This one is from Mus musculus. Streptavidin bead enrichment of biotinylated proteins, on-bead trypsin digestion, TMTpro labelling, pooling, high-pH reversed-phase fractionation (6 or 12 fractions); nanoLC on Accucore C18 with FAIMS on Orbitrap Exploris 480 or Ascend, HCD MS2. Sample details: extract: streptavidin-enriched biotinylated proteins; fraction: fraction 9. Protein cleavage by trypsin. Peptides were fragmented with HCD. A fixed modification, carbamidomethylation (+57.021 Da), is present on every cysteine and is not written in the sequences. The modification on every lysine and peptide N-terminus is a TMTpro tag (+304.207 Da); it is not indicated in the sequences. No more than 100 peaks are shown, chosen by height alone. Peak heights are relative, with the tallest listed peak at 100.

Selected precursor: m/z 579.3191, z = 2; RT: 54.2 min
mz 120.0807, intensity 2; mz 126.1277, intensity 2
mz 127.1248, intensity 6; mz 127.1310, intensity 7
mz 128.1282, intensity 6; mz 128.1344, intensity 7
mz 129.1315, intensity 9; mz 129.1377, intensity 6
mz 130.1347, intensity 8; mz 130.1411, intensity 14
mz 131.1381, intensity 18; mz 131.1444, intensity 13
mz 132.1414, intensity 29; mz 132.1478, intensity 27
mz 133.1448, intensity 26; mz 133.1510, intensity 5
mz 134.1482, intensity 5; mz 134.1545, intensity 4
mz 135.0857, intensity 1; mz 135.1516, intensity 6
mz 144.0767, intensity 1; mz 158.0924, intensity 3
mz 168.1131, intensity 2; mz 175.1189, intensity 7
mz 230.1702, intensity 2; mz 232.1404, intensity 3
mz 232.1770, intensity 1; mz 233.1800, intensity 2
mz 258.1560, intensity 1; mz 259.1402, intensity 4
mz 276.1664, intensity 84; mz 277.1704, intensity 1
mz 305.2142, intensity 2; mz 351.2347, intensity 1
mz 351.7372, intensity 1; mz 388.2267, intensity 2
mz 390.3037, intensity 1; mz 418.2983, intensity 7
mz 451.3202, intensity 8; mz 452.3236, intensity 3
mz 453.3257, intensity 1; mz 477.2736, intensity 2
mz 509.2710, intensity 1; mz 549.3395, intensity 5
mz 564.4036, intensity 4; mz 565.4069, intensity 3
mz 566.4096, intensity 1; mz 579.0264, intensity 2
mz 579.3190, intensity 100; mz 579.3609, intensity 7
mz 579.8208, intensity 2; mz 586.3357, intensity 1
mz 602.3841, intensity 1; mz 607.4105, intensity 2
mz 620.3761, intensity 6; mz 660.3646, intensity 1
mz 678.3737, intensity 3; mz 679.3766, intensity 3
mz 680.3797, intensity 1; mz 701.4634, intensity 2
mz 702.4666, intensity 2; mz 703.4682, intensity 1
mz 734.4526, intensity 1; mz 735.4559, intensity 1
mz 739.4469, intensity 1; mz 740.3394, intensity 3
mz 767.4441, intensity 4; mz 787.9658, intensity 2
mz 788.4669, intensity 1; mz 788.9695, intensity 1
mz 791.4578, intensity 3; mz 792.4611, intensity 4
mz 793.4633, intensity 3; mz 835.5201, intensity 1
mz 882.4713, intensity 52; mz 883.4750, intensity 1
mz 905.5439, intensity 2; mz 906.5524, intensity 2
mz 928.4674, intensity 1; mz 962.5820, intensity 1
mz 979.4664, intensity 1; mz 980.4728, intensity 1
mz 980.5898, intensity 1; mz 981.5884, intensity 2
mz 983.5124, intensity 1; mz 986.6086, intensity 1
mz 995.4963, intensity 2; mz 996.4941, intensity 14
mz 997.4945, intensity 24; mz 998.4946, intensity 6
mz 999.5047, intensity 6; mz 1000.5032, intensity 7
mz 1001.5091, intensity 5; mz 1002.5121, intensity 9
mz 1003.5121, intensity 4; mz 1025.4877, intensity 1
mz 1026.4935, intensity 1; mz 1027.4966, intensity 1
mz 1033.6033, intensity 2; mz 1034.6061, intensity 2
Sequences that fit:
* LMAFDTR (secure, 98%)
PTMs: only the fixed ones
Chemical formula: C45[13C]7H85N11[15N]2O14S
Calculated monoisotopic mass: 1156.6235 Da
Error: +0.1 ppm
Intensity explained: 73%
Bond coverage: 6 of 6
Source protein: Guanine nucleotide-binding protein subunit alpha-13 (Gna13, P27601)
Measured neutral mass: 1156.624 Da
Stretches of unproven order: none
Fragment ions: imm. F = 120.08, reporter = 126.13, reporter = 127.12, reporter = 127.13, reporter = 128.13, reporter = 128.13, reporter = 129.13, reporter = 129.14, reporter = 130.13, reporter = 130.14, reporter = 131.14, reporter = 131.14, reporter = 132.14, reporter = 132.15, reporter = 133.14, reporter = 133.15, reporter = 134.15, reporter = 134.15, reporter = 135.15, y1-NH3 = 158.09, y1 = 175.12, y2-H2O = 258.16, y2-NH3 = 259.14, y2 = 276.17, y2 M+1 = 277.17, cleaved tag = 305.21, a1 = 390.30, b1 = 418.30, b2 = 549.34, precursor^2 = 579.32, precursor^2 M+1 = 579.82, b3 = 620.38, a4 = 739.45, y6 = 740.34, b4 = 767.44, b5 = 882.47, b5 M+1 = 883.48, b6 = 983.51